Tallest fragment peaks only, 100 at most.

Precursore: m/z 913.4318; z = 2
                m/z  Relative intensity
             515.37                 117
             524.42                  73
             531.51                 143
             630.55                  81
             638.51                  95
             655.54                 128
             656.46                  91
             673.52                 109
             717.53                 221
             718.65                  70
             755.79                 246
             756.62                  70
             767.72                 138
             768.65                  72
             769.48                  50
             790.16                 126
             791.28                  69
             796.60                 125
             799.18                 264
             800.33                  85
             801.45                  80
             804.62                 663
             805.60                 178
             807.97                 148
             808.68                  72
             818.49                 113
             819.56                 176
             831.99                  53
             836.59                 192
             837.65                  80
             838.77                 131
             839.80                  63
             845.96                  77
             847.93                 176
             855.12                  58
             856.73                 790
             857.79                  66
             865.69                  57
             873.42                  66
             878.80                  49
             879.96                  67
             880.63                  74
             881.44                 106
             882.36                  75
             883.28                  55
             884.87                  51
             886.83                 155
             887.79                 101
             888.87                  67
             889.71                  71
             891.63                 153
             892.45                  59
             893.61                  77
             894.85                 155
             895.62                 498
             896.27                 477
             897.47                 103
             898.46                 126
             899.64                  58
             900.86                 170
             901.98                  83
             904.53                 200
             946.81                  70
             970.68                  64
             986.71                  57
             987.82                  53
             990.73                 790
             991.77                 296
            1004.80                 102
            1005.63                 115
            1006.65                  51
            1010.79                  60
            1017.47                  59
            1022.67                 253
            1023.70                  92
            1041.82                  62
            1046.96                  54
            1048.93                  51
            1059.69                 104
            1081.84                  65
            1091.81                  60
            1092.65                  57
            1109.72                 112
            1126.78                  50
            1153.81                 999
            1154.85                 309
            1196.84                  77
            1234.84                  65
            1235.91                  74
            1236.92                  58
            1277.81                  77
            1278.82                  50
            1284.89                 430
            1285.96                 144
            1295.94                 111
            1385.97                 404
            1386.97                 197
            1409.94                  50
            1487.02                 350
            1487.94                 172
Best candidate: NPQTTMYWSSVNLER
Reliability: high, 99%
Other contenders: none
PTMs: none
Calculated monoisotopic mass: 1824.8465 Da
Mass error: +1.4 ppm
Share of listed intensity explained: 55%
Bonds covered: 11 of 14
Protein's organism: Selaginella moellendorffii
Order not shown by the fragments: P2-Q3, L13-R15
Peak assignments:
| m/z | ion |
|---|---|
| 524.42 | b5-H2O |
| 531.51 | y4 |
| 630.55 | y5 |
| 655.54 | b6-H2O |
| 673.52 | b6 |
| 717.53 | y6 |
| 718.65 | y6 13C |
| 804.62 | y7 |
| 805.60 | y7 13C |
| 818.49 | b7-H2O |
| 819.56 | b7-NH3 |
| 836.59 | b7 |
| 837.65 | b7 13C |
| 856.73 | y14^2 |
| 904.53 | precursor-H2O^2 |
| 990.73 | y8 |
| 991.77 | y8 13C |
| 1005.63 | b8-NH3 |
| 1006.65 | b8-NH3 13C |
| 1022.67 | b8 |
| 1023.70 | b8 13C |
| 1109.72 | b9 |
| 1153.81 | y9 |
| 1154.85 | y9 13C |
| 1196.84 | b10 |
| 1277.81 | b11-H2O |
| 1284.89 | y10 |
| 1285.96 | y10 13C |
| 1385.97 | y11 |
| 1386.97 | y11 13C |
| 1409.94 | b12 |
| 1487.02 | y12 |
| 1487.94 | y12 13C |

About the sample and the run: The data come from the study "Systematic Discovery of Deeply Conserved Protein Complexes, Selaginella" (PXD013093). Derived from Selaginella moellendorffii. The sample: run type: fraction series; material: green tissue; extract: native protein extract, size exclusion chromatography; fraction: SEC fraction 20. The digesting enzyme was trypsin. The mass spectrometer was Orbitrap Fusion Lumos. Fragment m/z values are accurate only to about 0.5.